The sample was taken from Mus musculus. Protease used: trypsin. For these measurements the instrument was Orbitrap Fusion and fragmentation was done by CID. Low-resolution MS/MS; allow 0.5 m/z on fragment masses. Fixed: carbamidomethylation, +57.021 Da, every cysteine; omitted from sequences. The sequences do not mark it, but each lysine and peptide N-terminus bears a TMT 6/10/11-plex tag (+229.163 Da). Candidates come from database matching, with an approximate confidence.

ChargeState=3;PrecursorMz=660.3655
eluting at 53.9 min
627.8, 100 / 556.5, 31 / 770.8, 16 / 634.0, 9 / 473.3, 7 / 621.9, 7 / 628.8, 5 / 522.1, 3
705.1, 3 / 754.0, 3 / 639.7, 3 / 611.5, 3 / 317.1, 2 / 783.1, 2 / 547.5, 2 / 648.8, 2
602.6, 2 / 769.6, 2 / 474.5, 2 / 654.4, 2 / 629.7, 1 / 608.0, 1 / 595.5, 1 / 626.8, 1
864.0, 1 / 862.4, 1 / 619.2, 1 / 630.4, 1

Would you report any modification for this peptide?
Yes, the following: phosphorylation on S7.

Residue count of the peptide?
The peptide is 12 residues long.

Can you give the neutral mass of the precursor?
1978.075 Da, found by subtracting 1.00728 from the m/z and multiplying the difference by 3.

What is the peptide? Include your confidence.
SPAEAKS[Phospho]PAEPK - highly likely, 90%; S[Phospho]PAEAKSPAEPK - less likely, 5%
Too few site-determining ions to place the modification firmly.

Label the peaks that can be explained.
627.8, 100 [precursor-H3PO4+++] / 556.5, 31 [b7-H3PO4++] / 770.8, 16 [y5] / 634.0, 9 [none] / 473.3, 7 [y2] / 621.9, 7 [none] / 628.8, 5 [none] / 522.1, 3 [b6++]
705.1, 3 [b10-H3PO4++] / 754.0, 3 [none] / 639.7, 3 [none] / 611.5, 3 [none] / 317.1, 2 [b1] / 783.1, 2 [y11-H3PO4++] / 547.5, 2 [none] / 648.8, 2 [none]
602.6, 2 [none] / 769.6, 2 [none] / 474.5, 2 [none] / 654.4, 2 [none] / 629.7, 1 [none] / 608.0, 1 [none] / 595.5, 1 [none] / 626.8, 1 [none]
864.0, 1 [none] / 862.4, 1 [none] / 619.2, 1 [none] / 630.4, 1 [none]

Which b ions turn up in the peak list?
b1 and b6.

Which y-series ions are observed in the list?
y2 and y5.